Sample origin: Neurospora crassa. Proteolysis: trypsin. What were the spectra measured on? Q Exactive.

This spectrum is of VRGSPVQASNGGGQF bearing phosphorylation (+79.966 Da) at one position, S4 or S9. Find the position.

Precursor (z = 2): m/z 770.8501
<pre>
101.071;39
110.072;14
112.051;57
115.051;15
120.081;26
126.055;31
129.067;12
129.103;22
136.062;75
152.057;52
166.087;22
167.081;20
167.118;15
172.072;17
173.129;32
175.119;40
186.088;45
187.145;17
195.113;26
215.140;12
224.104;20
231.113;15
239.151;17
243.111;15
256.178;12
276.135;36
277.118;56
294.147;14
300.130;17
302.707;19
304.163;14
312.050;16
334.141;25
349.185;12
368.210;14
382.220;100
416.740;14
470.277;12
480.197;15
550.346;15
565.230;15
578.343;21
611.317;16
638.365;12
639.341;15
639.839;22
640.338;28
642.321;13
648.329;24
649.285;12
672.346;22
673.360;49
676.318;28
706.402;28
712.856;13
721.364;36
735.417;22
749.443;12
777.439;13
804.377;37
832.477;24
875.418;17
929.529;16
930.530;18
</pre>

Localization to S4 is in line with b(6) at 676.318, b(7) at 804.377 and b(8) at 875.418; localization to S9 is not. The modification lies on S4, hence VRGS(+79.97)PVQASNGGGQF.

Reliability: 99%
Labelled peaks: 166.087: y(1), 294.147: y(2), 256.178: b(2), 480.197: b(4), 676.318: b(6), 804.377: b(7), 875.418: b(8), 276.135: y(2)-H2O, 277.118: y(2)-NH3, 334.141: y(3)-NH3, 239.151: b(2)-NH3, 382.220: b(4)-H3PO4, 578.343: b(6)-H3PO4, 706.402: b(7)-H3PO4, 777.439: b(8)-H3PO4, 648.329: a(6), 172.072: internal GGG, 243.111: internal GGQ, 300.130: internal GGGQ, 101.071: immonium Q, 120.081: immonium F